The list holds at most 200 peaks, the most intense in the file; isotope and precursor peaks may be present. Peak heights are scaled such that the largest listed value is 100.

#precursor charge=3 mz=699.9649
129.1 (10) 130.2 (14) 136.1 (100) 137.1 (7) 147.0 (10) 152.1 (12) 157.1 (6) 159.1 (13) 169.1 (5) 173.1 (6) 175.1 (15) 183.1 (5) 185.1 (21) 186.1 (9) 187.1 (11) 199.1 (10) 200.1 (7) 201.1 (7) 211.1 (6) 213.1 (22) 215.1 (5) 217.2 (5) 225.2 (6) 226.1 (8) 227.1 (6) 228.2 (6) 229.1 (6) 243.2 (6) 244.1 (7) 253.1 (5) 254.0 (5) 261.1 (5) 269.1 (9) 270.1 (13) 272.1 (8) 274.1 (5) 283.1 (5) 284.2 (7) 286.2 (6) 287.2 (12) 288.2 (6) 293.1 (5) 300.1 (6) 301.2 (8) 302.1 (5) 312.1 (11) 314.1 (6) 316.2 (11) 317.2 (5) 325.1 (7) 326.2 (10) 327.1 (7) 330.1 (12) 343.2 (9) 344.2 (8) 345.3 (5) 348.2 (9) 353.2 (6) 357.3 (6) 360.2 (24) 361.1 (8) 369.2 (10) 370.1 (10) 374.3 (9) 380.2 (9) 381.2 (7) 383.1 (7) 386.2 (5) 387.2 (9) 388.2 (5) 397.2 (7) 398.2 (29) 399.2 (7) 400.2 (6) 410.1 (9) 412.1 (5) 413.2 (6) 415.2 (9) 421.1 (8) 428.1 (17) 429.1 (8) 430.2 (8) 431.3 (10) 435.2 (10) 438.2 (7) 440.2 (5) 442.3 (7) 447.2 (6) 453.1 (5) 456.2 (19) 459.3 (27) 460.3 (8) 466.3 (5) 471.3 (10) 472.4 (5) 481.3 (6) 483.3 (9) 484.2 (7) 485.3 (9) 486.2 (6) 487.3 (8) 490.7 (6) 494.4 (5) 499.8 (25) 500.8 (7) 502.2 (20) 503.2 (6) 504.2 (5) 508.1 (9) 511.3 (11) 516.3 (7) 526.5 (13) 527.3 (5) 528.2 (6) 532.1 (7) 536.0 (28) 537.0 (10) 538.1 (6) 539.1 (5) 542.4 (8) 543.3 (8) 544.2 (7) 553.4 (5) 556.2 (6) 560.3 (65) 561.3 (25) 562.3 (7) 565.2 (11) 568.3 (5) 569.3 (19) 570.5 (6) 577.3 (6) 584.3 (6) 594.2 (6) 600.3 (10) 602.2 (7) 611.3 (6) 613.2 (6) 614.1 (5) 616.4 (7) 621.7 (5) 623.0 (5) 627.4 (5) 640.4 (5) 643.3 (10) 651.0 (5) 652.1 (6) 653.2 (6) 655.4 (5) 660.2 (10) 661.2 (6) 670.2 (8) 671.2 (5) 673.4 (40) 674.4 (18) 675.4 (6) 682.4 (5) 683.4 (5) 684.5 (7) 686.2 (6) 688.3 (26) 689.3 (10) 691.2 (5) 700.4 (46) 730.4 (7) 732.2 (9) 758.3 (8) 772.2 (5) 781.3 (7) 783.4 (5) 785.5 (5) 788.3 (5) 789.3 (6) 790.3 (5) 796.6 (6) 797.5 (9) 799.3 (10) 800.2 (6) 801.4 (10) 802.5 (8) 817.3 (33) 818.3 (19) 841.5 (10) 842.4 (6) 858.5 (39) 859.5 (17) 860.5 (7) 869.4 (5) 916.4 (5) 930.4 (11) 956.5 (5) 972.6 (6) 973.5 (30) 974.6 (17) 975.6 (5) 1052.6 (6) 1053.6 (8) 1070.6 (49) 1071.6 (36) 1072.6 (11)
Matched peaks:
159.1: W immonium
175.1: y1
185.1: b2-H3PO4
272.1: b3-H3PO4
283.1: b2
343.2: y3-NH3
360.2: y3
361.1: y3 iso1
387.2: b4-H3PO4
459.3: y4
460.3: y4 iso1
502.2: b5-H3PO4
503.2: b5-H3PO4 iso1
536.0: y10 2+
560.3: y5
561.3: y5 iso1
600.3: b11-H3PO4 2+ or b5
673.4: y6
674.4: y6 iso1
688.3: b6-H3PO4
689.3: b6-H3PO4 iso1
801.4: y7
817.3: b7-H3PO4
818.3: b7-H3PO4 iso1
841.5: y8-NH3
842.4: y8-NH3 iso1
858.5: y8
859.5: y8 iso1
930.4: b8-H3PO4
973.5: y9
974.6: y9 iso1
1070.6: y10
1071.6: y10 iso1
Possible identities: {"DS(ph)SDDWEIPDGQITVGQR": 0.50, "DSS(ph)DDWEIPDGQITVGQR": 0.45}
The peaks do not settle the modification site.
Protein match: Serine/threonine-protein kinase B-raf (Braf, P28028) | Residues: 430-447 | Protein's organism: Mus musculus | Precursor neutral mass: 2096.873 Da

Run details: Species of origin: Mus musculus. MS instrument: Orbitrap Fusion Lumos. Fragment masses are of low resolution, good to about 0.5 m/z.